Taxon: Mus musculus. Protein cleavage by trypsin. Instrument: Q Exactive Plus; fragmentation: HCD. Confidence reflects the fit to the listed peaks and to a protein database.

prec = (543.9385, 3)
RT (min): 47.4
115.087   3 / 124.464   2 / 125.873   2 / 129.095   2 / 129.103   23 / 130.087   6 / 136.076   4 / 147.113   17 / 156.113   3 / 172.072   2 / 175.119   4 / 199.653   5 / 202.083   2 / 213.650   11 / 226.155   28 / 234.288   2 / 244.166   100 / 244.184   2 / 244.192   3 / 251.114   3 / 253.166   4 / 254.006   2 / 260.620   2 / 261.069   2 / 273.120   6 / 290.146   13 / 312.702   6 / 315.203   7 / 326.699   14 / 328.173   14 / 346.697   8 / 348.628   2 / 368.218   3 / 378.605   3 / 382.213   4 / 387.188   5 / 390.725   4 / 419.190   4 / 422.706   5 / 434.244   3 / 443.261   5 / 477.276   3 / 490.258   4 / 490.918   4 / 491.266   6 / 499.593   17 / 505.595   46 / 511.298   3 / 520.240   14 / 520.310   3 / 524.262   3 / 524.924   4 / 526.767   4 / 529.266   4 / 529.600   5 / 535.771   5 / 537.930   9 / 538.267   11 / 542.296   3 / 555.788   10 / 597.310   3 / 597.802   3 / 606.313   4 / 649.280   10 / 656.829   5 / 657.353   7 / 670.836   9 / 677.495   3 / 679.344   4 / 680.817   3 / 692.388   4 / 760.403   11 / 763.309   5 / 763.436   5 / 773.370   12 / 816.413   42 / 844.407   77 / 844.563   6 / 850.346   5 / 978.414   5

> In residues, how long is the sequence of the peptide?
Its length is 14 residues.

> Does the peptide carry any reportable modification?
No, there is none to report.

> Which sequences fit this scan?
LRRPEGASNETERD
ID confidence: high
Lower-ranked matches: n/a

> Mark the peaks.
* 213.650 = b3(2+)
* 253.166 = b2-NH3
* 260.620 = y4(2+)
* 273.120 = y2-NH3
* 290.146 = y2
* 326.699 = b5(2+)
* 346.697 = b6-NH3(2+)
* 382.213 = b7-NH3(2+)
* 390.725 = b7(2+)
* 419.190 = y3
* 434.244 = b8(2+)
* 491.266 = b9(2+)
* 520.240 = y4
* 537.930 = precursor-H2O(3+)
* 538.267 = precursor-NH3(3+)
* 555.788 = b10(2+)
* 597.310 = b11-H2O(2+)
* 597.802 = b11-NH3(2+)
* 606.313 = b11(2+)
* 649.280 = y5
* 670.836 = b12(2+)
* 680.817 = y12(2+)
* 692.388 = b6-NH3
* 850.346 = y7
* 978.414 = y9

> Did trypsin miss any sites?
Missed cleavage count: 2; located after R2 and R13.